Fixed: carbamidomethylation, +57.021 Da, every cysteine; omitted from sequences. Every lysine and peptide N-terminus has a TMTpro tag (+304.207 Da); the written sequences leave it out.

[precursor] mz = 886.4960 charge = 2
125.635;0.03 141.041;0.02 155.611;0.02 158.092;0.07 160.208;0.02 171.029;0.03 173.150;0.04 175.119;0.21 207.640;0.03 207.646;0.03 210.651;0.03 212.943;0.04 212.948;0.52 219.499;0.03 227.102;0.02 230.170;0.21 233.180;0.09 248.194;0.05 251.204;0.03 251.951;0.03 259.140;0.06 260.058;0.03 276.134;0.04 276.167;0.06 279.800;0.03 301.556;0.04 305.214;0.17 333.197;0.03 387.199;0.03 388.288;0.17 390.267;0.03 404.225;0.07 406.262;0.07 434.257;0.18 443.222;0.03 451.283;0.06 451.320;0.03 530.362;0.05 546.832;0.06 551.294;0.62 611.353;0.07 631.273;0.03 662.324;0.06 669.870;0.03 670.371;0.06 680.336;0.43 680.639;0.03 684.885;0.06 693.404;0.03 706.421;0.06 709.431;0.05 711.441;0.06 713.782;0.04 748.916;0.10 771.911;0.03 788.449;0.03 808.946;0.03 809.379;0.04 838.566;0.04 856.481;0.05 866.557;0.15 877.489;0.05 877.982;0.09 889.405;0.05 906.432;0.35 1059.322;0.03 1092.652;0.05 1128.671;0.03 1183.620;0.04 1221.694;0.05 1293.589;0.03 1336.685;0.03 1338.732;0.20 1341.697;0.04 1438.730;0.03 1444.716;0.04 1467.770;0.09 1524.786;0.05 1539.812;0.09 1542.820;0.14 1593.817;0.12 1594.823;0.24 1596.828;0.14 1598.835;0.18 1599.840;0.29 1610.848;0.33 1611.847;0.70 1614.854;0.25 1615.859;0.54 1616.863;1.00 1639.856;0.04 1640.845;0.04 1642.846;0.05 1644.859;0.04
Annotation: 158.092 = y1-NH3+, 175.119 = y1+, 259.140 = y2-NH3+, 276.167 = y2+, 305.214 = tag ion, 387.199 = y3-NH3+, 404.225 = y3+, 406.262 = a1+, 434.257 = b1+, 546.832 = b4++, 551.294 = y4+, 611.353 = b5++, 631.273 = int. PEEFQ, 662.324 = y5-H2O+, 669.870 = y8++, 680.336 = y5+, 684.885 = b6++, 748.916 = b7++, 788.449 = int. KPEE, 809.379 = y6+, 838.566 = a2+, 866.557 = b2+, 877.489 = precursor-H2O++, 877.982 = precursor-NH3++, 889.405 = y7-NH3+, 906.432 = y7+, 1092.652 = b4+, 1221.694 = b5+, 1338.732 = y8+
Match: EKPEEFQTR
Confidence: 99%
Calculated mass: 1770.9761 Da
Error: +0.7 ppm
Explained intensity: 34%
Bonds covered: 8 of 8
Protein's organism: Rattus norvegicus
Neutral mass: 1770.977 Da

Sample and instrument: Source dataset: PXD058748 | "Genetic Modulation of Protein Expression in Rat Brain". Sampled organism(s): Rattus norvegicus. Sample conditions: material: whole brain. For digestion, trypsin was used. Run on Orbitrap Fusion, fragmented with HCD.